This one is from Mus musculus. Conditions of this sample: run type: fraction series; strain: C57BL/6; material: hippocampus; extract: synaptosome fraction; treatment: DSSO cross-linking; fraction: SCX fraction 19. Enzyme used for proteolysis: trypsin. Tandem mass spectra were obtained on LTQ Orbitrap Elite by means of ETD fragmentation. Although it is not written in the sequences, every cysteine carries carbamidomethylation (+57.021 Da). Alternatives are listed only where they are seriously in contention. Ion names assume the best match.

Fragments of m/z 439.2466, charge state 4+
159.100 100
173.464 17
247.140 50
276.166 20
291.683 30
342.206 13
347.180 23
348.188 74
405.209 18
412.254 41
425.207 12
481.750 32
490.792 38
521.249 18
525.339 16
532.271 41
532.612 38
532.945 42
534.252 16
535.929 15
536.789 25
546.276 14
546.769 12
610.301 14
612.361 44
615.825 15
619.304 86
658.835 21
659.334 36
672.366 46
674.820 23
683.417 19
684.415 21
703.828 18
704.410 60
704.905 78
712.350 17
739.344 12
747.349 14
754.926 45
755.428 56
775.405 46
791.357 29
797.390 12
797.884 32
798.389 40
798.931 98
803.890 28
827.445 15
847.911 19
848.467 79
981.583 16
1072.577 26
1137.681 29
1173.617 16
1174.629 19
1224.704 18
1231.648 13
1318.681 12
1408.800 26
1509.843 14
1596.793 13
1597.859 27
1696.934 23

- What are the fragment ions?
  159.100 z1, 412.254 z3, 525.339 z4, 291.683 z5^2+, 342.206 z6^2+, 490.792 z9^2+, 612.361 z11^2+, 704.410 z13^2+, 754.926 z14^2+, 247.140 c2, 348.188 c3, 532.271 c5, 619.304 c6, 775.405 c7, 1072.577 c10, 536.789 c10^2+, 1173.617 c11, 615.825 c12^2+, 672.366 c13^2+, 684.415 z6+1, 981.583 z9+1, 1137.681 z10+1, 1408.800 z13+1, 1509.843 z14+1, 347.180 c3-1, 755.428 z14^2+ isotope, 1174.629 c11 isotope

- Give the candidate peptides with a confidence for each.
  TQTSPSRLPSTGLRPR
How sure: 99%
Lower-ranked matches: none close